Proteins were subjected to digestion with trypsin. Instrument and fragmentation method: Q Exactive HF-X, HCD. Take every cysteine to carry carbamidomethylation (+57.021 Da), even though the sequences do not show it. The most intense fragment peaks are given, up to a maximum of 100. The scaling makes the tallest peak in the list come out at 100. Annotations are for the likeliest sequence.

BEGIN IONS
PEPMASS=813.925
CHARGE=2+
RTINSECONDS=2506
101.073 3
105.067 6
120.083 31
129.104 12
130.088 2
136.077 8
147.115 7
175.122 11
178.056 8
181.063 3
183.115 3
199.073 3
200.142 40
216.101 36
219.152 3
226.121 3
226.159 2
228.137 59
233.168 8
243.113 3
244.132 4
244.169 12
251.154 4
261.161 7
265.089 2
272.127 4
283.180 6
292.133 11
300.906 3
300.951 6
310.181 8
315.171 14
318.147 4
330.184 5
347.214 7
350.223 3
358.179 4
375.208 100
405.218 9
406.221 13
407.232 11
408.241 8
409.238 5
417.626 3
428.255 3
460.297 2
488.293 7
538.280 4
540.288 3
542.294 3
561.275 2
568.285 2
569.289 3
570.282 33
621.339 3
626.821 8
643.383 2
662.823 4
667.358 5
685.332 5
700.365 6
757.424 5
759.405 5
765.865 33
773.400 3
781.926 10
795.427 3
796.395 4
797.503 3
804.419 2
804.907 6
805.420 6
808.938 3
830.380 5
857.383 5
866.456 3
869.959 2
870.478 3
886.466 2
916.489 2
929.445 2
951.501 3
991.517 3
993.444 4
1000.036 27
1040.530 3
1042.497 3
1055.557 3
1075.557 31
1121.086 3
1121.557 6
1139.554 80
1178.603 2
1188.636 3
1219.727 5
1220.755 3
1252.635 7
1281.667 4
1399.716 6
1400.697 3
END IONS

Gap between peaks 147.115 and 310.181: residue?
A gap of 163.066 fits tyrosine (Y), residue mass 163.063.

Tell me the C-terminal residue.
Lysine, symbol K.

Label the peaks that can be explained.
147.115 y1
310.181 y2
685.332 y5
857.383 y7
1042.497 y9
1139.554 y10
570.282 y10^2
1252.635 y11
626.821 y11^2
1399.716 y12
700.365 y12^2
228.137 b2
375.208 b3
488.293 b4
129.104 y1-H2O
130.088 y1-NH3
1075.557 y10-CH4SO
538.280 y10-CH4SO^2
561.275 y10-H2O^2
1188.636 y11-CH4SO
358.179 b3-NH3
200.142 a2
347.214 a3
460.297 a4
781.926 prec-CH4SO^2
233.168 IF-CO internal
261.161 IF internal
272.127 GDV internal
283.180 PGK internal
120.083 Imm-F
136.077 Imm-Y

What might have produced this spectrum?
NIFIPGKGDVM[Oxidation]EYK (prob. 0.99)

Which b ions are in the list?
b2, b3 and b4.